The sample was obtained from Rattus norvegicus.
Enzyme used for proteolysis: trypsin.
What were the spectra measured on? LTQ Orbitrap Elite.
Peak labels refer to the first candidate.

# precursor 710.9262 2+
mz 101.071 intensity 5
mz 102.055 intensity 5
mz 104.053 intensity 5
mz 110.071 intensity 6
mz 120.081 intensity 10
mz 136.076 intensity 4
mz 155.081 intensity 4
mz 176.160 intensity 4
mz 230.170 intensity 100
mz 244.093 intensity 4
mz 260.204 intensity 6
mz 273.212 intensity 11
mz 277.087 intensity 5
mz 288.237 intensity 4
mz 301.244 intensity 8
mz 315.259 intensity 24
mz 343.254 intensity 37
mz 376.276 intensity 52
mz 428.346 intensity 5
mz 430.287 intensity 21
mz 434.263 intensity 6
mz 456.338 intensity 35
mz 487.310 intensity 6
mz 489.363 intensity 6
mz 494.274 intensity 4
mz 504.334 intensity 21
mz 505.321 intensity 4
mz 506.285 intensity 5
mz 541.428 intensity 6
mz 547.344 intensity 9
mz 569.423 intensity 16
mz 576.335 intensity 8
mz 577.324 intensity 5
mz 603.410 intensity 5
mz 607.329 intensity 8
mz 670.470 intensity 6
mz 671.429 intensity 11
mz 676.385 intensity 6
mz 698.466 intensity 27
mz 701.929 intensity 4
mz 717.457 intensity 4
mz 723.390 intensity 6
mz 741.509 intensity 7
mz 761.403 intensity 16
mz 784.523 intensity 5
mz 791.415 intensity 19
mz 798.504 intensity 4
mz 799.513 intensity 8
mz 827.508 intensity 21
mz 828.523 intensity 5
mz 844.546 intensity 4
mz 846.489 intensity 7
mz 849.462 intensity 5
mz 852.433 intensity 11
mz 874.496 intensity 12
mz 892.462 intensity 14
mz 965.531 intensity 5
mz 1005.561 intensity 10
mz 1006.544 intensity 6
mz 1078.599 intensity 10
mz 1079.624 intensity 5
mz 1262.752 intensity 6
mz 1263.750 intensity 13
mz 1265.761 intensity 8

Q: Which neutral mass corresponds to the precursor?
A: 1419.838 Da, where the mass equals 2 times (m/z − 1.00728).

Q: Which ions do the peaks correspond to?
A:
imm E: 102.055
imm M: 104.053
whole tag: 230.170
a1: 315.259
b1: 343.254
y1: 376.276
a2: 428.346
b2: 456.338
y2-H2O: 487.310
y2: 505.321
a3: 541.428
b3: 569.423
precursor-H2O++: 701.929
y5: 852.433
y7: 1078.599

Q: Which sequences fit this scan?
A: [+229.1629]-ILIM[+15.9949]AEEK[+229.1629]
Estimated confidence: 98%

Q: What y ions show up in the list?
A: y1, y2, y5 and y7.

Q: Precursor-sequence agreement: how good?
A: Referenced to the computed m/z of 710.9279, the error is -2.4 ppm.